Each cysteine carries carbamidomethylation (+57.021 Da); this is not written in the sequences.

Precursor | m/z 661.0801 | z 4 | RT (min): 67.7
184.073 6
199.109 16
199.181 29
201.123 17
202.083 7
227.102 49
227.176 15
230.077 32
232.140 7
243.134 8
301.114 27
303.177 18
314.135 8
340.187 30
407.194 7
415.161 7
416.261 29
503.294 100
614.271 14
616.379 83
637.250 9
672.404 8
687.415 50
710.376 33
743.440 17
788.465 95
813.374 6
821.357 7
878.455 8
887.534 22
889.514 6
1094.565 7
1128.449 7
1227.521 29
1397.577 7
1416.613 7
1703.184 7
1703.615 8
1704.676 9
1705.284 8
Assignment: NDANPATHCFVTSPELVTALSIAGR [99%]
PTMs: only the fixed ones | Monoisotopic mass: 2640.2966 Da | Intensity explained: 77% | Cleavages seen: 14 of 24 | Protein match: Aconitate hydratase, mitochondrial (mAcon1, Q9VIE8) | Residues: 488-512 | Stretches of unproven order: N1-D2, P5-H8, C9-F10, T12-L16, G24-R25
Peak labels: y5 503.29, y8 788.47, y6 616.38, y7 687.42, int. PE 227.10, b2 230.08, int. PEL 340.19, y4 416.26, b11 1227.52, b3 301.11, y9 887.53, y3 303.18, int. VT 201.12, int. PE-CO 199.11, b11²⁺ 614.27, int. SPE 314.14, int. EL 243.13, a2 202.08, b8 821.36, b4 415.16, y2 232.14, b10 1128.45

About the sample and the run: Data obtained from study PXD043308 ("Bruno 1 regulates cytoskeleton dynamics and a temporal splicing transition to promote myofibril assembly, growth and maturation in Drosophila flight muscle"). Source organism: Drosophila melanogaster. Recorded for this sample: material: flight muscle. The sample was digested using trypsin. Fragmentation: HCD; instrument: Q Exactive HF.